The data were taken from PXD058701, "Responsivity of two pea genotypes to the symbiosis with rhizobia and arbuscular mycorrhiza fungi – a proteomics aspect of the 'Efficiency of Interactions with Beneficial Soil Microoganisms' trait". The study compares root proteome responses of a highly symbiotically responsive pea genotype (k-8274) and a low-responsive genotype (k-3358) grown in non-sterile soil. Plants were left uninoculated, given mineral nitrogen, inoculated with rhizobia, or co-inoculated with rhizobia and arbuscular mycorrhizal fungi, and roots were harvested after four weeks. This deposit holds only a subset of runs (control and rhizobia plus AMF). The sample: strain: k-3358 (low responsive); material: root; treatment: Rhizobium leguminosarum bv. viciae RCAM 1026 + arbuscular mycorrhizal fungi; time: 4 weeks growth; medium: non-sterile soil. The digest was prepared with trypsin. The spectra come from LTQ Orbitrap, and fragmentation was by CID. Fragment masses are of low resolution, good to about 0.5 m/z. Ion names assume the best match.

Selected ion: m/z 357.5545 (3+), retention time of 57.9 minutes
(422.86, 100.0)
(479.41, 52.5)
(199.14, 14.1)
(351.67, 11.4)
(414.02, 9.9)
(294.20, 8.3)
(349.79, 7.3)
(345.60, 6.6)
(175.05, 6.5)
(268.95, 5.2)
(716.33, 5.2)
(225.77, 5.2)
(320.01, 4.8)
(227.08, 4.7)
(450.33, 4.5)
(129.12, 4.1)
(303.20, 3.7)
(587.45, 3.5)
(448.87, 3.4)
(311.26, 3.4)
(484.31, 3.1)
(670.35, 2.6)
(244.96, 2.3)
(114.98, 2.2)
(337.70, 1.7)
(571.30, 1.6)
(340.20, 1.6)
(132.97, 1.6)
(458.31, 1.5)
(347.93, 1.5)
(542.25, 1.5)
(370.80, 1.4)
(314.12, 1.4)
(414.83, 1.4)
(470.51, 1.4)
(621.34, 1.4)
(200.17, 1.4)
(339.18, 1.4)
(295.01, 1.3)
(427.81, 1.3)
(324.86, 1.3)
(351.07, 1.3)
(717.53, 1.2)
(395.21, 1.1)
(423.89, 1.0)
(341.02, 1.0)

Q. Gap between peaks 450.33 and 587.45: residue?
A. It works out to 137.12, which fits histidine (H) (residue mass 137.06).

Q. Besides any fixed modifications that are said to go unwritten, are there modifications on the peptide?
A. None to report.

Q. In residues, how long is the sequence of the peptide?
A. Residue count: 8.

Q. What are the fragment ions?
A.
175.05 y1 +R
303.20 y2 +K
450.33 y3 +F
225.77 y3(2+)
587.45 y4 +H
294.20 y4(2+)
716.33 y5 +E
422.86 y6(2+) +K
479.41 y7(2+) +L
320.01 y7(3+)
227.08 b2 +LL
484.31 b4 +KE
311.26 b5(2+) +H
448.87 b7(2+) +FK
349.79 y5-18(2+)
414.02 y6-18(2+)
199.14 a2
351.67 precursor-18(3+)

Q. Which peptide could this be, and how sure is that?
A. LLKEHFKR
Probability: 98%

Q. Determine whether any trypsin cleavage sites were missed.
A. Missed sites: 2, after K3 and K7.

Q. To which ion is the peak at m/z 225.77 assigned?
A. The ion at m/z 225.77 is y3(2+), corresponding to the last 3 residues (FKR), charge 2+.

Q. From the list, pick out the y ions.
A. y1, y2, y3, y4, y5, y6 and y7.